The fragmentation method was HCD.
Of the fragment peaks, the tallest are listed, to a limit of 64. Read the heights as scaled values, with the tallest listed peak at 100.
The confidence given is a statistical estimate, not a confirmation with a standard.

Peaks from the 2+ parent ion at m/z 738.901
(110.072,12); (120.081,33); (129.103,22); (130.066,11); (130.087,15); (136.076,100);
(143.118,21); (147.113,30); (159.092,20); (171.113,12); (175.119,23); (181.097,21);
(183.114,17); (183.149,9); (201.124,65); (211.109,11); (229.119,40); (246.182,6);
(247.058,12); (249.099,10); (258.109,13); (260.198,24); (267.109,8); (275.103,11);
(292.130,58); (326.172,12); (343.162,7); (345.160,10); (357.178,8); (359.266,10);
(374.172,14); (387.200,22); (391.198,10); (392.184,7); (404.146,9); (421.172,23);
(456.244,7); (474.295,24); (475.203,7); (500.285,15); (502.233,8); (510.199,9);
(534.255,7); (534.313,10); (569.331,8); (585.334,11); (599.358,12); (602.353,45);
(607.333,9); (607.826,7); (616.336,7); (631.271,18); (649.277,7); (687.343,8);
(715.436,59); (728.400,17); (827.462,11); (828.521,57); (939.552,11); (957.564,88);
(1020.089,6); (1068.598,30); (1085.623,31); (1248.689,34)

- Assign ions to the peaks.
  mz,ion
129.103,y1-H2O
130.087,y1-NH3
136.076,Imm-Y
147.113,y1
201.124,a2
211.109,b2-H2O
229.119,b2
258.109,internal-QE
260.198,y2
292.130,internal-YQ
343.162,internal-QDV
357.178,internal-IQD
359.266,y3
374.172,b3-H2O
391.198,internal-VYQ
392.184,b3
421.172,internal-YQE
456.244,internal-IQDV
474.295,y4
502.233,b4-H2O
534.255,internal-YQEL
534.313,y9-H2O²⁺
602.353,y5
616.336,y10-NH3²⁺
631.271,b5-H2O
715.436,y6
828.521,y7
939.552,y8-H2O
957.564,y8
1068.598,y9-NH3
1085.623,y9
1248.689,y10

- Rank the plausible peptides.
  EVYQELIQDVLK [confident, 99%]